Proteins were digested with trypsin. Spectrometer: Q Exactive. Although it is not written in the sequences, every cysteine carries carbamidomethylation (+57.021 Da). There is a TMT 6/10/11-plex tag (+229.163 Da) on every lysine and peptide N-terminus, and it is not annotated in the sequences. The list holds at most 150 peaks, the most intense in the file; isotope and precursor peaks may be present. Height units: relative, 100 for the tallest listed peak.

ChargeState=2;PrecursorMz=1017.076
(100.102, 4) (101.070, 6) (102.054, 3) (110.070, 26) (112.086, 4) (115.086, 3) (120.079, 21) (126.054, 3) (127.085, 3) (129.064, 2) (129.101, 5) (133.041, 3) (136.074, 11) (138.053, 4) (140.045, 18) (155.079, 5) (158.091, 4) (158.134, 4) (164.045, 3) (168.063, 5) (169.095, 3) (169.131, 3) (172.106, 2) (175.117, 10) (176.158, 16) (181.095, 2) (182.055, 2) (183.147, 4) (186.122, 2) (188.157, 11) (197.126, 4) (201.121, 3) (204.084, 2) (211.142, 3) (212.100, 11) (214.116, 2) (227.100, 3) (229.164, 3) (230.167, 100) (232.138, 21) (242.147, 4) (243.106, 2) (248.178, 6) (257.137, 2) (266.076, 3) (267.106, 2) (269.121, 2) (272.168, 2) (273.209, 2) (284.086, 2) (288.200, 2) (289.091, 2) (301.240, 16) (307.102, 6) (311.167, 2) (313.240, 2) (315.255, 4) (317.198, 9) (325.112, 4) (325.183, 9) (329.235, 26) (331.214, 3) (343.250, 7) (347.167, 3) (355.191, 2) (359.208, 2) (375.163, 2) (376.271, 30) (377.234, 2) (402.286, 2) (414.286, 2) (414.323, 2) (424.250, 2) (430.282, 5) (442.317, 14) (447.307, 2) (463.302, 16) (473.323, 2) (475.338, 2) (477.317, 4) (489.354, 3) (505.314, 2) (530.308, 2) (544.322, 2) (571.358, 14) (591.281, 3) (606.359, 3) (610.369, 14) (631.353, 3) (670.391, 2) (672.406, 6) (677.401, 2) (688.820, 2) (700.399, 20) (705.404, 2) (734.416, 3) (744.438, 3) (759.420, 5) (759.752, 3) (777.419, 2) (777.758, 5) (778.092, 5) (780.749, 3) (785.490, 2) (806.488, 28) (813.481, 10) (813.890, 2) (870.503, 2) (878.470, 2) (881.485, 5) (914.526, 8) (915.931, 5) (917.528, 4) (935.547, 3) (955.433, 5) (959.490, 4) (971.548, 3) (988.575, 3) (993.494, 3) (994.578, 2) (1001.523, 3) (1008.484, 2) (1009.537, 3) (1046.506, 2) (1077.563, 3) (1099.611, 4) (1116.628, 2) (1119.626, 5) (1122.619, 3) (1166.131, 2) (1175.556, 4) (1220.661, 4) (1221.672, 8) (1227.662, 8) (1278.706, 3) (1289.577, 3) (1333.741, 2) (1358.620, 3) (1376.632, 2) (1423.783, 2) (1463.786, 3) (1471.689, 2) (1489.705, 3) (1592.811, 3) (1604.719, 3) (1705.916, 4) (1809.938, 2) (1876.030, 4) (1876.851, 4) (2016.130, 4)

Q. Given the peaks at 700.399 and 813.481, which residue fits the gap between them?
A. Here the gap is 113.082, a match for leucine or isoleucine (L/I) with its residue mass of 113.084.

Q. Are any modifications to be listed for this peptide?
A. Yes. Reportable: deamidation on Q4.

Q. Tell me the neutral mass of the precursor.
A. The neutral mass is 2032.137 Da, from (m/z − 1.00728) × 2.

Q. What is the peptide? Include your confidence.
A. VLEQ[Deamidated]LTGQQPVFSK [0.99]

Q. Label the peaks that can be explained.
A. [(376.271, "y1"), (463.302, "y2"), (610.369, "y3"), (806.488, "y5"), (1119.626, "y8"), (1220.661, "y9"), (1333.741, "y10"), (329.235, "b1"), (442.317, "b2"), (571.358, "b3"), (700.399, "b4"), (813.481, "b5"), (914.526, "b6"), (971.548, "b7"), (1099.611, "b8"), (1227.662, "b9"), (1423.783, "b11"), (301.240, "a1"), (414.323, "a2"), (672.406, "a4"), (785.490, "a5"), (325.183, "internal-QPV"), (101.070, "immonium Q"), (102.054, "immonium E"), (120.079, "immonium F"), (230.167, "tag ion")]

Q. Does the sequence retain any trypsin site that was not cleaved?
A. Missed sites: 0.